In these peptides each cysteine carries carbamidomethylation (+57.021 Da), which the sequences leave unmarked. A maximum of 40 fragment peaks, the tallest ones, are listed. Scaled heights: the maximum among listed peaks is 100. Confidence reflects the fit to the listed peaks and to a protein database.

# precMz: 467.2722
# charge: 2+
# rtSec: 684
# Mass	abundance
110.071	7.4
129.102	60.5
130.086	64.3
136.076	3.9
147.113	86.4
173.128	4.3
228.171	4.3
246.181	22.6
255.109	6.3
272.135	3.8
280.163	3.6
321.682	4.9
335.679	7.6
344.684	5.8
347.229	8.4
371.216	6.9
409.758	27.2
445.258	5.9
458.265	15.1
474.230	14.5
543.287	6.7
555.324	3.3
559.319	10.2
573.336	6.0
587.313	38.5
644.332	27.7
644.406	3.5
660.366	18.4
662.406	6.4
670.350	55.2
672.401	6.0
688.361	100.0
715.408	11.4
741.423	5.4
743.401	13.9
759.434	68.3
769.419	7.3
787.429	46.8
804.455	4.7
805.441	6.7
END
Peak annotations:
129.102 y1-H2O
130.086 y1-NH3
147.113 y1
228.171 y2-H2O
246.181 y2
255.109 b2-NH3
272.135 b2
335.679 b6-H2O++
344.684 b6++
347.229 y3
409.758 y7++
458.265 parent-H2O++
474.230 b4
559.319 a5
587.313 b5
660.366 a6
662.406 y6
670.350 b6-H2O
688.361 b6
759.434 a7
769.419 b7-H2O
787.429 b7
Likeliest peptide: DRTTLTVK, 99%
Modified residues: none; Chemical formula: C39H72N12O14; Mass error: +0.8 ppm; Share of listed intensity explained: 84%; Bond coverage: 6 of 7; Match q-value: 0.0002; Taxon: Homo sapiens

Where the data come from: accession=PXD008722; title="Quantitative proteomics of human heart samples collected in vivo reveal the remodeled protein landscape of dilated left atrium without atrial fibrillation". Source species: Homo sapiens. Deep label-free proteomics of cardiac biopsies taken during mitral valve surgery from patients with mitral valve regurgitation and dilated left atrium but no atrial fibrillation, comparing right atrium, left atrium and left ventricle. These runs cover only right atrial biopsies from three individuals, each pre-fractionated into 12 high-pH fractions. Sample conditions: material: right atrium biopsy; clinical group: mitral valve regurgitation; fraction: 6. Proteolysis was carried out with trypsin. Fragmentation: HCD; instrument: Q Exactive.